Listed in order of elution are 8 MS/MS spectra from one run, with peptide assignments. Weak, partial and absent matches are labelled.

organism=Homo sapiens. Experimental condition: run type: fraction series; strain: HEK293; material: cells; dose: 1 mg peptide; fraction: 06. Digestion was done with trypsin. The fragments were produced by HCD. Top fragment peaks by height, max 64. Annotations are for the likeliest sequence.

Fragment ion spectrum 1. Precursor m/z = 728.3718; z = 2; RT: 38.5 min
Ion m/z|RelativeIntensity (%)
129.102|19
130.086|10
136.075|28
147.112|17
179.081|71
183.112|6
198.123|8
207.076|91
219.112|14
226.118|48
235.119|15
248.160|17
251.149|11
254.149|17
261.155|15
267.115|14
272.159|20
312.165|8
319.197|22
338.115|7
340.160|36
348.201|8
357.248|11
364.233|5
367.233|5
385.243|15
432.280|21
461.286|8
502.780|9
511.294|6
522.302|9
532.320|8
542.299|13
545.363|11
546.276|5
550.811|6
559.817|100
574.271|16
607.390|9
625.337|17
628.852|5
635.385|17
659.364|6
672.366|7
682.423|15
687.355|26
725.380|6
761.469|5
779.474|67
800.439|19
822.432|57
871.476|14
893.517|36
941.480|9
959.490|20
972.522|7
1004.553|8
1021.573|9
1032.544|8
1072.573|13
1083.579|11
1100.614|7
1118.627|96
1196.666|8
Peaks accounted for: y(1) 147.112, y(2) 248.160, y(3) 319.197, y(4) 432.280, y(5) 545.363, y(6) 682.423, y(7) 779.474, y(8) 893.517, y(9) 1021.573, y(9)++ 511.294, y(10) 1118.627, y(10)++ 559.817, y(11)++ 625.337, b(1) 207.076, b(2) 338.115, y(1)-H2O 129.102, y(1)-NH3 130.086, y(7)-H2O 761.469, y(9)-NH3 1004.553, y(9)-NH3++ 502.780, y(10)-H2O 1100.614, y(10)-H2O++ 550.811, a(1) 179.081, internal-PQ-CO 198.123, internal-PQ 226.118, internal-PH 235.119, internal-HI 251.149, internal-PQN 340.160, internal-PHI 348.201, internal-HII 364.233, internal-PHII 461.286, internal-PHIIA 532.320, internal-PQNPH 574.271, internal-PQNPHI 687.355, Y immonium 136.075
Shortlist:
1. (+43.01)-YMPQNPHIIATK (confidence 0.99)
Precursor mass error: -3.4 ppm | From protein: Histone-binding protein RBBP7 (RBBP7, Q16576)
Probably mixed in: ISAILHPSTYLNK [z=2] - y(2) 261.155, b(3) 272.159, b(4) 385.243, b(6) 635.385, y(6) 725.380, y(7) 822.432, y(8) 959.490, y(9) 1072.573, b(10) 1083.579, b(11) 1196.666

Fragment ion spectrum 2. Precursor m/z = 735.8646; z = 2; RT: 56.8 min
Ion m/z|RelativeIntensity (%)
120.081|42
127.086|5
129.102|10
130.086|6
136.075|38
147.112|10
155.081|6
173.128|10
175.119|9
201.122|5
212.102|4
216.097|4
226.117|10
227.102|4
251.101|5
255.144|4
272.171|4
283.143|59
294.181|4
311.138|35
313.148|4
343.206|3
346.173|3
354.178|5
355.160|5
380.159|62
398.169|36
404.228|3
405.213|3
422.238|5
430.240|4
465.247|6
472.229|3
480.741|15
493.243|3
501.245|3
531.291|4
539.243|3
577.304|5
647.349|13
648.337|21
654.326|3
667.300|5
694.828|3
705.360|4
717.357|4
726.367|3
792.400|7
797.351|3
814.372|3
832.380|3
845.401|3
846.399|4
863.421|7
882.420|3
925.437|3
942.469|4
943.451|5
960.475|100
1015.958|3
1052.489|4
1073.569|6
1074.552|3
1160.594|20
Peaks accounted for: y(1) 147.112, y(2) 294.181, y(3) 422.238, y(5) 648.337, y(7) 863.421, y(8) 960.475, y(8)++ 480.741, y(9) 1073.569, y(10) 1160.594, b(2) 311.138, b(3) 398.169, y(1)-H2O 129.102, y(1)-NH3 130.086, y(3)-H2O 404.228, y(3)-NH3 405.213, y(6)-H2O 717.357, y(7)-NH3 846.399, y(8)-H2O 942.469, y(8)-NH3 943.451, y(8)-NH3++ 472.229, b(3)-H2O 380.159, b(4)-H2O 493.243, a(2) 283.143, internal-SL-CO 173.128, internal-SL 201.122, internal-QS 216.097, internal-PQ 226.117, internal-PQ(+0.98) 227.102, internal-YS 251.101, internal-PQS 313.148, internal-PQ(+0.98)Q 355.160, internal-PQSPQ(+0.98) 539.243, internal-PQSPQ(+0.98)Q 667.300, F immonium 120.081, Y immonium 136.075
Shortlist:
1. FYSLPQSPQ(+0.98)QFK (confidence 0.70)
2. FYSLPQ(+0.98)SPQQFK (confidence 0.25)
The doubt is over which residue is modified.
From protein: Aspartate--tRNA ligase, mitochondrial (DARS2, Q6PI48)

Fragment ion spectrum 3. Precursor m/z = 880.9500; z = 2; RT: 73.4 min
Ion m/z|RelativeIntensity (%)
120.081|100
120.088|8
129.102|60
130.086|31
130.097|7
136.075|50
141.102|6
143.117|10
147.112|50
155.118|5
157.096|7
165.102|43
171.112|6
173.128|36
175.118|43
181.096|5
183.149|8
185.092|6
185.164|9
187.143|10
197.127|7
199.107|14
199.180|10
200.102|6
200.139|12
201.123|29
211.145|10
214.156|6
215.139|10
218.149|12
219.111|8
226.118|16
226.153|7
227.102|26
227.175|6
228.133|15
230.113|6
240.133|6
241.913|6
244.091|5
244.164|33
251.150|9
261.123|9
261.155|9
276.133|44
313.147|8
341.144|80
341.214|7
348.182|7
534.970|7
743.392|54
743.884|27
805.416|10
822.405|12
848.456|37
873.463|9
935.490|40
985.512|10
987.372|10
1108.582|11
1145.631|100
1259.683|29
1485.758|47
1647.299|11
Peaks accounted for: y(1) 147.112, y(2) 218.149, y(8) 848.456, y(9) 935.490, y(11) 1145.631, y(12) 1259.683, y(14) 1485.758, y(14)++ 743.392, b(2) 276.133, y(1)-H2O 129.102, y(1)-NH3 130.086, y(2)-H2O 200.139, y(2)-NH3 201.123, internal-VA-CO 143.117, internal-VA 171.112, internal-PL-CO 183.149, internal-PQ(+0.98)-CO 199.107, internal-AQ 200.102, internal-PL 211.145, internal-QP 226.118, internal-PQ(+0.98) 227.102, internal-Q(+0.98)N 244.091, internal-PQ(+0.98)N 341.144, F immonium 120.081
Shortlist:
1. FQPQ(+0.98)NPLSGAQQFVAK (confidence 0.85)
2. none of these (confidence 0.15)
Precursor mass error: -2.2 ppm | From protein: Transcriptional adapter 1 (TADA1, Q96BN2)

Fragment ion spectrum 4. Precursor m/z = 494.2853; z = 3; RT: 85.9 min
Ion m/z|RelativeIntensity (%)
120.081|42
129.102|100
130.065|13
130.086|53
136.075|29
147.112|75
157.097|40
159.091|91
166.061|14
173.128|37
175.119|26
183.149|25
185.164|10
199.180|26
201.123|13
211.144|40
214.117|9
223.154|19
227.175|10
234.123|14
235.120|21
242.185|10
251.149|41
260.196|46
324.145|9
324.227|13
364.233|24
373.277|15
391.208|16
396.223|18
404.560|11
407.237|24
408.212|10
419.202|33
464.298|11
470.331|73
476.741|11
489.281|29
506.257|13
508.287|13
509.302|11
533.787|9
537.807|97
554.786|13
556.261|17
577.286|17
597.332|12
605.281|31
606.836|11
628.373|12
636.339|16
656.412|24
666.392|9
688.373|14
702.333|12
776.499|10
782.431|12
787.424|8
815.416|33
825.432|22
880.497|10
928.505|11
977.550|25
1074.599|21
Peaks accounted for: y(1) 147.112, y(2) 260.196, y(3) 373.277, y(4) 470.331, y(5) 656.412, y(7) 880.497, y(8) 977.550, y(8)++ 489.281, y(9) 1074.599, y(9)++ 537.807, y(10)+++ 404.560, b(1) 157.097, b(3) 407.237, b(6) 688.373, b(7) 825.432, b(8)++ 506.257, b(9)++ 554.786, y(1)-NH3 130.086, y(10)-H2O++ 597.332, a(1) 129.102, a(2) 242.185, internal-PL-CO 183.149, internal-LI-CO 199.180, internal-PL 211.144, internal-LH-CO 223.154, internal-LI 227.175, internal-HP 235.120, internal-LH 251.149, internal-HW 324.145, internal-PLI 324.227, internal-HPPS 419.202, internal-PPSHW 605.281, internal-PPSHWP 702.333, W immonium 159.091
Shortlist:
1. (+43.01)-LLHPPSHWPLIK (confidence 0.99)
Precursor mass error: -0.7 ppm | From protein: Catenin beta-1 (CTNNB1, P35222)

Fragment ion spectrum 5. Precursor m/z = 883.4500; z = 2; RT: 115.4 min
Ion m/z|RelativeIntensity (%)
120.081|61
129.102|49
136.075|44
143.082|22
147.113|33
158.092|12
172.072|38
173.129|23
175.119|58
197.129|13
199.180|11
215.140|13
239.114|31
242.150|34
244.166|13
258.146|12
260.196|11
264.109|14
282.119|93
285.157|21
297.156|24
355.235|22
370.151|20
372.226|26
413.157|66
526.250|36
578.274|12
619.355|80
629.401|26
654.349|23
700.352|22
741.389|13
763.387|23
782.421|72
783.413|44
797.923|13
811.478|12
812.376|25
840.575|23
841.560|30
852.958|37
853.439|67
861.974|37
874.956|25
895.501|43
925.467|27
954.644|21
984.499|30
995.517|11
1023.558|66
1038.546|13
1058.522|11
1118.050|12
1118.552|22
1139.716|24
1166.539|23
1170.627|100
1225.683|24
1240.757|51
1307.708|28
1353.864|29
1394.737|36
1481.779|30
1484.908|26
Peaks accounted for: y(1) 175.119, y(5) 619.355, y(6) 782.421, y(7) 895.501, y(8) 1023.558, y(9) 1170.627, y(10) 1307.708, y(10)++ 654.349, y(11) 1394.737, y(12) 1481.779, y(12)++ 741.389, y(13)++ 797.923, b(1) 172.072, b(2) 285.157, b(8) 984.499, y(1)-NH3 158.092, b(5)-H2O 578.274, p-NH3++ 874.956, F immonium 120.081, Y immonium 136.075
Shortlist:
1. (+43.01)-QLSSHFQIYPFSLR (confidence 0.99)
Precursor mass error: -5.3 ppm | From protein: Ethanolaminephosphotransferase 1 (SELENOI, Q9C0D9)

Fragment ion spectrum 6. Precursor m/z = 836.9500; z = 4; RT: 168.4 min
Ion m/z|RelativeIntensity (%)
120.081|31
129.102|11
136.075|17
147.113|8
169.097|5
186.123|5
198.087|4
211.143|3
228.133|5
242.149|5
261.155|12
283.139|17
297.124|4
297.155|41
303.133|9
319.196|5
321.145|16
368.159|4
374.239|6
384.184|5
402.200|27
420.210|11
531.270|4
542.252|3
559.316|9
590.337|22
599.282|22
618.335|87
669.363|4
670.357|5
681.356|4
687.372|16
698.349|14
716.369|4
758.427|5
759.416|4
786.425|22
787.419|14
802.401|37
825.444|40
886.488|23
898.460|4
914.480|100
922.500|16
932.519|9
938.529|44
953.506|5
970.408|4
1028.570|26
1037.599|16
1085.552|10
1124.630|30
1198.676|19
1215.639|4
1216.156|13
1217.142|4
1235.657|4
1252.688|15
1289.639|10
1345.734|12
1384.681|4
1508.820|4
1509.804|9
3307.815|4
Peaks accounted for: y(1) 147.113, y(2) 261.155, y(3) 374.239, y(5) 559.316, y(6) 687.372, y(7) 802.401, y(9) 1028.570, y(11) 1198.676, y(12) 1345.734, y(13) 1508.820, y(22)++ 1215.639, b(5) 618.335, b(7) 786.425, b(8) 914.480, b(13) 1384.681, y(1)-H2O 129.102, y(6)-NH3 670.357, y(8)-NH3 898.460, y(10)-NH3 1124.630, b(6)-NH3 698.349, a(5) 590.337, a(7) 758.427, a(8) 886.488, internal-PA 169.097, internal-PL 211.143, internal-LN 228.133, internal-LQ 242.149, internal-QPG 283.139, internal-PAQ 297.155, internal-YFG 368.159, internal-PGQT 384.184, F immonium 120.081, Y immonium 136.075
Shortlist:
1. RFQSVPAQPGQTSPLLQYFGILLDQGQLNK isolated at M+1 (confidence 0.85)
2. none of these (confidence 0.15)
From protein: Clathrin heavy chain 1 (CLTC, Q00610)

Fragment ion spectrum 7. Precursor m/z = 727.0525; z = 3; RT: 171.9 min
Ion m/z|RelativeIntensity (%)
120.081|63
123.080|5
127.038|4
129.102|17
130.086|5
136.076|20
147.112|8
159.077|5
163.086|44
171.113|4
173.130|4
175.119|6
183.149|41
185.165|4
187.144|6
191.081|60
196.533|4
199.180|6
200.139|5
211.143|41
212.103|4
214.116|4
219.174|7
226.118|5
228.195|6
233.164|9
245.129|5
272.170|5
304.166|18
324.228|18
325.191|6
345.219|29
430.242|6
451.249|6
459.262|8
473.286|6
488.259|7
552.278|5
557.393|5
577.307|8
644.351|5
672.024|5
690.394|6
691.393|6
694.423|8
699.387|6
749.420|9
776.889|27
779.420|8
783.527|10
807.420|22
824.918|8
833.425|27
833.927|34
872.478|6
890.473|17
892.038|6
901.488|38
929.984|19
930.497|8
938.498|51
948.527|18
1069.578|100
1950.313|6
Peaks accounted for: y(1) 175.119, y(2) 272.170, y(4) 430.242, y(5) 577.307, y(6) 690.394, y(8) 901.488, y(8)++ 451.249, y(10) 1069.578, y(14)++ 776.889, y(15)++ 833.425, y(17)++ 938.498, b(1) 191.081, b(2) 304.166, y(15)-NH3++ 824.918, y(17)-NH3++ 929.984, a(1) 163.086, internal-GT 159.077, internal-LP-CO 183.149, internal-LP 211.143, internal-PN 212.103, internal-LPL 324.228, internal-LLMT 459.262, F immonium 120.081, y(15)++ iso1 833.927
Shortlist:
1. (+43.01)-FLPLLMTNHPAPNLFGTPR (confidence 0.99)
Precursor mass error: -2.4 ppm | From protein: DNA polymerase epsilon subunit 2 (POLE2, P56282)

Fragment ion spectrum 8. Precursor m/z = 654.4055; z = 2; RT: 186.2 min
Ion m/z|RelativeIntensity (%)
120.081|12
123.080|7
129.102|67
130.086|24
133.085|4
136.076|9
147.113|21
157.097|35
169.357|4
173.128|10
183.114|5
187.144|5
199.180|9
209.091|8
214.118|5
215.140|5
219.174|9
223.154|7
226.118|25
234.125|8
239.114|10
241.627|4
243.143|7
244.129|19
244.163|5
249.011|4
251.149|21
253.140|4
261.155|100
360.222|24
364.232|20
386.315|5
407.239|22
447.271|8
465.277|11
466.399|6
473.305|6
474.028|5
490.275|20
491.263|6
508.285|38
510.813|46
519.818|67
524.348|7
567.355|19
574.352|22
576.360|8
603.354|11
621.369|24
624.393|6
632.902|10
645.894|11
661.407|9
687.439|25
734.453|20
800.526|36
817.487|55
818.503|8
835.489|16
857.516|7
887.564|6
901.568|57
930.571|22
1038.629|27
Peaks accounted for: y(1) 147.113, y(2) 261.155, y(3) 360.222, y(4) 473.305, y(5) 574.352, y(6) 687.439, y(7) 800.526, y(8) 901.568, y(9) 1038.629, y(9)++ 519.818, y(10)++ 576.360, b(1) 157.097, b(3) 407.239, b(4) 508.285, b(5) 621.369, b(6) 734.453, y(1)-NH3 130.086, y(2)-H2O 243.143, y(2)-NH3 244.129, y(9)-H2O++ 510.813, y(10)-H2O++ 567.355, b(4)-H2O 490.275, b(5)-H2O 603.354, b(7)-H2O 817.487, b(8)-H2O 930.571, a(1) 129.102, p-NH3++ 645.894, internal-TL-CO 187.144, internal-VN 214.118, internal-TL 215.140, internal-LH-CO 223.154, internal-HT 239.114, internal-LH 251.149, internal-LHTL 465.277
Shortlist:
1. (+43.01)-ILHTLLTLVNK (confidence 0.99)
Precursor mass error: -0.6 ppm | From protein: Neurofibromin (NF1, P21359)